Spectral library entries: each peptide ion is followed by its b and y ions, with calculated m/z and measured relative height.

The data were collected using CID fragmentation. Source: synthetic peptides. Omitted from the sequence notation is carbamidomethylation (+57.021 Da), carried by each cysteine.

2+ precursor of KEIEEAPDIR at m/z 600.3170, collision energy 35
1071.532, 61 y9;
1025.515, 10 b9;
942.489, 84 y8;
912.431, 100 b8;
829.405, 58 y7;
797.404, 2 b7;
700.362, 68 y6;
629.314, 12 b5;
571.320, 56 y5;
536.269, 22 y9²⁺;
513.261, 4 b9²⁺;
500.271, 60 b4;
471.748, 5 y8²⁺;
456.719, 1 b8²⁺;
415.206, 2 y7²⁺;
403.230, 3 y3;
399.206, 2 b7²⁺;
371.229, 15 b3;
350.679, 7 b6²⁺;
315.161, 1 b5²⁺;
288.203, 87 y2;
286.164, 1 y5²⁺;
258.145, 9 b2;
175.119, 8 y1

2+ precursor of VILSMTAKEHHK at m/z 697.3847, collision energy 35
1247.656, 17 b11;
1181.609, 28 y10;
1110.598, 67 b10;
1068.526, 39 y9;
981.493, 33 y8;
973.539, 39 b9;
850.453, 61 y7;
844.496, 11 b8;
749.405, 28 y6;
716.401, 11 b7;
678.368, 28 y5;
647.850, 22 y11²⁺;
645.364, 17 b6;
624.332, 100 b11²⁺;
591.308, 100 y10²⁺;
550.273, 39 y4;
534.766, 44 y9²⁺;
487.273, 11 b9²⁺;
421.231, 33 y3;
413.276, 17 b4;
326.244, 6 b3;
284.172, 22 y2;
213.160, 11 b2

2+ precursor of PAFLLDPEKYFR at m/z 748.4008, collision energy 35
1327.704, 3 y10;
1321.683, 3 b11;
1180.636, 10 y9;
1174.614, 1 b10;
1067.552, 30 y8;
1011.551, 1 b9;
954.468, 40 y7;
883.456, 3 b8;
839.441, 100 y6;
699.874, 6 y11²⁺;
664.356, 31 y10²⁺;
657.361, 32 b6;
613.346, 14 y4;
590.822, 8 y9²⁺;
542.334, 9 b5;
534.280, 2 y8²⁺;
485.251, 5 y3;
429.250, 15 b4;
420.224, 2 y6²⁺;
322.187, 2 y2;
316.166, 18 b3

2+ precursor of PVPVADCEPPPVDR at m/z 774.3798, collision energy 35
1351.631, 4 y12;
1155.510, 5 y10;
1084.473, 4 y9;
1062.492, 1 b10;
969.446, 5 y8;
965.440, 2 b9;
868.387, 6 b8;
809.415, 4 y7;
739.344, 2 b7;
725.853, 5 y13²⁺;
680.373, 23 y6;
676.319, 100 y12²⁺;
583.320, 3 y5;
579.314, 2 b6;
578.259, 2 y10²⁺;
486.267, 2 y4;
464.287, 1 b5

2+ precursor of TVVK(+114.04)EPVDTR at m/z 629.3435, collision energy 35
1083.568, 3 b9;
1057.564, 10 y8;
982.520, 26 b8;
958.495, 18 y7;
867.493, 11 b7;
768.425, 1 b6;
716.357, 39 y6;
671.372, 19 b5;
587.315, 45 y5;
578.820, 4 y9²⁺;
542.330, 16 b4;
529.285, 100 y8²⁺;
491.764, 16 b8²⁺;
490.262, 2 y4;
479.751, 15 y7²⁺;
434.250, 1 b7²⁺;
391.194, 10 y3;
300.192, 5 b3;
276.167, 28 y2;
201.123, 5 b2